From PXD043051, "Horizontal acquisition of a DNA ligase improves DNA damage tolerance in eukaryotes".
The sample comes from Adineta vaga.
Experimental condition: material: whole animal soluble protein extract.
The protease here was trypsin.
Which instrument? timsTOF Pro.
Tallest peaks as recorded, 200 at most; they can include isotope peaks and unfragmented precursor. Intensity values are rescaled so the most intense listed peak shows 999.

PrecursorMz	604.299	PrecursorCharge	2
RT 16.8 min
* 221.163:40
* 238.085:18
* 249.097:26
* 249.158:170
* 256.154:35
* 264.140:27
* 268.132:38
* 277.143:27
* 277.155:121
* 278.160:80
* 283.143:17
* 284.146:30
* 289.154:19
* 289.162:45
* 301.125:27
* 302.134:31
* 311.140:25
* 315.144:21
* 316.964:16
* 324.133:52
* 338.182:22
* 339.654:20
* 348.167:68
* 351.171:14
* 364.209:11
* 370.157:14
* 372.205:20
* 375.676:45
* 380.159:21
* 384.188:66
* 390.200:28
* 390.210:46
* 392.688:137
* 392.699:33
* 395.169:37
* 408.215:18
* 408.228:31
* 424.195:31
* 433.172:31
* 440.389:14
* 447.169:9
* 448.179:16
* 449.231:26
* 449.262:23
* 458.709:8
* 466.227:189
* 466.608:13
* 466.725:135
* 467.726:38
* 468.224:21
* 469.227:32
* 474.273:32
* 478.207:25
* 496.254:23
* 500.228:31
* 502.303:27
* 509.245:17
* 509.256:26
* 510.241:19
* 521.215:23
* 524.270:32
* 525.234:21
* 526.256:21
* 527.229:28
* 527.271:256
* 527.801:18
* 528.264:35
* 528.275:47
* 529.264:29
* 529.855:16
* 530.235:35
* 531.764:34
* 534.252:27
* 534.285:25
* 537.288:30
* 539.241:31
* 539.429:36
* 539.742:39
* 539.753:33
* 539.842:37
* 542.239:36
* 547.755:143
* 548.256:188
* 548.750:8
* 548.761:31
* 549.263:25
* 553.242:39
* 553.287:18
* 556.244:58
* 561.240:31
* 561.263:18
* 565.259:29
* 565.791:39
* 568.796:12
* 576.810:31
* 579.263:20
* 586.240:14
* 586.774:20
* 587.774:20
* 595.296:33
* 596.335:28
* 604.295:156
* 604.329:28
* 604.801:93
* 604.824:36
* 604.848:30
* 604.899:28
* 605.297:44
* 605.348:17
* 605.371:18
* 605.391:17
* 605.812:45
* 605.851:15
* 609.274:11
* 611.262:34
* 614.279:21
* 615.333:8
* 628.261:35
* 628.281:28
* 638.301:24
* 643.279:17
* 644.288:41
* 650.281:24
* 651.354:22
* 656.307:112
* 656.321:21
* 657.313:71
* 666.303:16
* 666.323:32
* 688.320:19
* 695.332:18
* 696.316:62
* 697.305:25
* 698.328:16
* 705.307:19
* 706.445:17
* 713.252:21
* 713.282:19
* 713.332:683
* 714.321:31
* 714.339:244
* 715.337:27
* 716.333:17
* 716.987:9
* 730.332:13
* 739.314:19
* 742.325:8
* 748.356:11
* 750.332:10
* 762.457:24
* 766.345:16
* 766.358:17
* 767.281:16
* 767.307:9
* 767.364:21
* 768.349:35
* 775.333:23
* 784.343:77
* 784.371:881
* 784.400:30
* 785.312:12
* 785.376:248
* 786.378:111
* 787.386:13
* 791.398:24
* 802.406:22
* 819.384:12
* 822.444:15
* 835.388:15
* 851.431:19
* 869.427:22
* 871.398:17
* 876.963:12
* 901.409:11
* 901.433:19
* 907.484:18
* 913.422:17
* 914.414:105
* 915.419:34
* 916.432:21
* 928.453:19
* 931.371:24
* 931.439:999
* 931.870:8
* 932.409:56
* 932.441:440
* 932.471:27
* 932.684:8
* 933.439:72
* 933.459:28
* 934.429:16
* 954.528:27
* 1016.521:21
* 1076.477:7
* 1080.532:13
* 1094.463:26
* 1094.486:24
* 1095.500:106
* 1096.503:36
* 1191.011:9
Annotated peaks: 289.162 (y2 +NR), 390.210 (y3 +T), 527.271 (y4 +H), 656.307 (y5 +E), 713.332 (y6 +G), 784.371 (y7 +A), 392.688 (y7 2+), 931.439 (y8 +F), 466.227 (y8 2+), 547.755 (y9 2+ +Y), 277.155 (b2 +LY), 509.256 (y4-H2O), 510.241 (y4-NH3), 638.301 (y5-H2O), 348.167 (y6-H2O 2+), 766.358 (y7-H2O), 913.422 (y8-H2O), 914.414 (y8-NH3), 539.241 (y9-NH3 2+), 249.158 (a2), 595.296 (parent-H2O 2+), 604.295 (parent 2+), 283.143 (internal-YF-CO), 311.140 (internal-YF), 324.133 (internal-GEH), 395.169 (internal-AGEH), 466.725 (y8 2+ isotope), 528.275 (y4 isotope), 539.742 (y9-NH3 2+ isotope), 548.256 (y9 2+ isotope), 548.761 (y9 2+ 2nd isotope), 549.263 (y9 2+ 3rd isotope), 604.801 (parent 2+ isotope), 657.313 (y5 isotope), 714.339 (y6 isotope), 715.337 (y6 2nd isotope), 785.376 (y7 isotope), 786.378 (y7 2nd isotope), 787.386 (y7 3rd isotope), 915.419 (y8-NH3 isotope), 932.441 (y8 isotope), 933.439 (y8 2nd isotope)
Putative peptide: LYFAGEHTNR, very high, 99%
Modified residues: none | Molecular formula: C54H78N16O16 | Cleavages seen: 8 of 9